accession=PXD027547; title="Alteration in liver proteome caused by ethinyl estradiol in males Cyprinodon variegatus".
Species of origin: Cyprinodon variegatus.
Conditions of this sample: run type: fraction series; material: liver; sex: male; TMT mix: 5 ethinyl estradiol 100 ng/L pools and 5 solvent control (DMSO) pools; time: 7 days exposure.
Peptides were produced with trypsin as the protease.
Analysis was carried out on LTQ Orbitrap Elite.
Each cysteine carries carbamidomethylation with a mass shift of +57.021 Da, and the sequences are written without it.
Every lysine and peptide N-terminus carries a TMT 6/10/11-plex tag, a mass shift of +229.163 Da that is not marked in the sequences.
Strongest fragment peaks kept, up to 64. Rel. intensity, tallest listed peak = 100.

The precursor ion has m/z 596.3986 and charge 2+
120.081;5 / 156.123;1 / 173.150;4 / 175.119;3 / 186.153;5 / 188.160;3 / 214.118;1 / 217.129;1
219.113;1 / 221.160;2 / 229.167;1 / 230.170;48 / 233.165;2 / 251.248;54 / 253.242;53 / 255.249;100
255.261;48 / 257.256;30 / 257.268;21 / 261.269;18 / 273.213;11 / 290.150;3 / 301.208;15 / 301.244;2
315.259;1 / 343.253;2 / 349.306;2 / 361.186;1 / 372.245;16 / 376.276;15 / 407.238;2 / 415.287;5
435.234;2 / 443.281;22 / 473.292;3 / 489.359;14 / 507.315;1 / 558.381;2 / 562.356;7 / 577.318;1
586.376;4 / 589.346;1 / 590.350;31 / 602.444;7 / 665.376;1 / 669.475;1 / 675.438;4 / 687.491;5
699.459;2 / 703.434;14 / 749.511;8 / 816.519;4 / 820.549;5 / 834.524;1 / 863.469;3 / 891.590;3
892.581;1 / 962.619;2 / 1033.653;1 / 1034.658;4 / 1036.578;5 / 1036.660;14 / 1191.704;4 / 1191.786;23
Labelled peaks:
120.081  immonium F
230.170  tag ion
273.213  a1
290.150  internal AAF
301.208  b1
372.245  b2
376.276  y1
415.287  a3
443.281  b3
489.359  y2
562.356  a4
590.350  b4
602.444  y3
675.438  a5
703.434  b5
749.511  y4
816.519  b6
820.549  y5
891.590  y6
1191.786  prec
Putative peptide: AAAFILK (99%)
Modifications: only the fixed ones; Formula: C52[13C]8H100N10[15N]2O12; Calculated mass: 1190.7793 Da; Intensity explained: 38%; Protein's organism: Cyprinodon variegatus; Precursor neutral mass: 1190.783 Da; Residues the ladder does not order: none
Probably co-isolated: VGSIIFGNR, 2+, precursor 596.36. Ions: y1 175.119, b3 473.292, b4 586.376, b5 699.459, y8 863.469